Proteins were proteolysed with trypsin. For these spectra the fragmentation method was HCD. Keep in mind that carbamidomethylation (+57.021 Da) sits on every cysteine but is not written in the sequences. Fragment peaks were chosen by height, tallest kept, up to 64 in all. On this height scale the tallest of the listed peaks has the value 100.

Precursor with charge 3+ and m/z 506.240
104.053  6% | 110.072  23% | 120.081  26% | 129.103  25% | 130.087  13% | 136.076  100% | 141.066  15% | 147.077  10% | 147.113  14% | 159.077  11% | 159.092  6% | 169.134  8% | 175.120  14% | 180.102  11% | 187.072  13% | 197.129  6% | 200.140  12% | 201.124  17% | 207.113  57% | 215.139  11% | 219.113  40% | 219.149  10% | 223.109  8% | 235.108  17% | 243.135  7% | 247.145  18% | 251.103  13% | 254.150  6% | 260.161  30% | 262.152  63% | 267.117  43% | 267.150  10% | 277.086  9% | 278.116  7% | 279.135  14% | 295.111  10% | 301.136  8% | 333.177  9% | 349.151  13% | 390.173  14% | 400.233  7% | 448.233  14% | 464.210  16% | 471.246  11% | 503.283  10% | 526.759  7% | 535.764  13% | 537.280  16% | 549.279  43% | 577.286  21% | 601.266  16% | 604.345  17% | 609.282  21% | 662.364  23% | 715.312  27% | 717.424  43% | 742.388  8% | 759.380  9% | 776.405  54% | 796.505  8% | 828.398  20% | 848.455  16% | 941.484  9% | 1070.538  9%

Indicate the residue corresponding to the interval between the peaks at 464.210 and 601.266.
For a gap of 137.056, the match is histidine (H), with residue mass 137.059.

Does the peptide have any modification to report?
Yes, as follows: oxidation on M4.

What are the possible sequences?
ADIM(ox)ELLNHSDSR, firm

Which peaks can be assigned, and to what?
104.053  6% [imm(M)] | 110.072  23% [imm(H)] | 120.081  26% [none] | 129.103  25% [none] | 130.087  13% [none] | 136.076  100% [none] | 141.066  15% [none] | 147.077  10% [none] | 147.113  14% [none] | 159.077  11% [a2] | 159.092  6% [none] | 169.134  8% [none] | 175.120  14% [y1] | 180.102  11% [none] | 187.072  13% [b2] | 197.129  6% [none] | 200.140  12% [none] | 201.124  17% [none] | 207.113  57% [none] | 215.139  11% [none] | 219.113  40% [none] | 219.149  10% [none] | 223.109  8% [none] | 235.108  17% [none] | 243.135  7% [none] | 247.145  18% [none] | 251.103  13% [none] | 254.150  6% [none] | 260.161  30% [none] | 262.152  63% [y2] | 267.117  43% [none] | 267.150  10% [none] | 277.086  9% [none] | 278.116  7% [none] | 279.135  14% [none] | 295.111  10% [none] | 301.136  8% [y5++] | 333.177  9% [none] | 349.151  13% [y6-H2O++] | 390.173  14% [IM(ox)E internal] | 400.233  7% [none] | 448.233  14% [none] | 464.210  16% [y4] | 471.246  11% [y8++] | 503.283  10% [none] | 526.759  7% [y9-H2O++] | 535.764  13% [y9++] | 537.280  16% [none] | 549.279  43% [none] | 577.286  21% [y10-CH4SO++] | 601.266  16% [y5] | 604.345  17% [none] | 609.282  21% [y10++] | 662.364  23% [none] | 715.312  27% [y6] | 717.424  43% [none] | 742.388  8% [none] | 759.380  9% [none] | 776.405  54% [none] | 796.505  8% [none] | 828.398  20% [y7] | 848.455  16% [none] | 941.484  9% [y8] | 1070.538  9% [y9]

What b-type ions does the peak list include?
b2.

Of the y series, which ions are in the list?
y1, y2, y4, y5, y6, y7, y8, y9 and y10.

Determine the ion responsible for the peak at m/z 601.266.
The peak at m/z 601.266 is the ion y5, which here means the last 5 residues (HSDSR), charge 1+.